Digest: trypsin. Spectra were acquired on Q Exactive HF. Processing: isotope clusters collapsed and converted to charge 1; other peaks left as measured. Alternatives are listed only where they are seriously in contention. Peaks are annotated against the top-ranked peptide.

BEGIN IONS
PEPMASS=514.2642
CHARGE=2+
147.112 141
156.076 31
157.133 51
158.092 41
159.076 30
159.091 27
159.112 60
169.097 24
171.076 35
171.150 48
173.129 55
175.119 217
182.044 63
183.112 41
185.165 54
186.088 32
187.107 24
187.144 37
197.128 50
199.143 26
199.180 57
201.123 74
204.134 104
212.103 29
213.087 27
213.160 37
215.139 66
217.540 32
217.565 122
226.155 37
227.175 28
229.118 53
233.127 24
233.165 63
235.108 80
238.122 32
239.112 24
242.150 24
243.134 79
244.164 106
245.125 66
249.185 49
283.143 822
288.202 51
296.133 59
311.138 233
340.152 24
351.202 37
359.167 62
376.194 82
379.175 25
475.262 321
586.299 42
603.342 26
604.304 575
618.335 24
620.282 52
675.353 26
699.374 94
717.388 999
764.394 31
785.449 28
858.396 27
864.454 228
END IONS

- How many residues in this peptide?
  8 residues long.

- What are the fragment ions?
  y_1 +R at 175.119, y_3 +NS at 376.194, y_4 +V at 475.262, y_5 +E at 604.304, y_6 +I at 717.388, y_7 +F at 864.454, b_2 +YF at 311.138, y_1-NH3 at 158.092, y_2-NH3 at 245.125, y_3-NH3 at 359.167, y_5-H2O at 586.299, y_6-H2O at 699.374, a_2 at 283.143, internal EV-CO at 201.123, internal IE-CO at 215.139, internal EV at 229.118, internal IE at 243.134

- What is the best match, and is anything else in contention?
  * YFIEVNSR [high, 99%]

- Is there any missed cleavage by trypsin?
  Count: 0.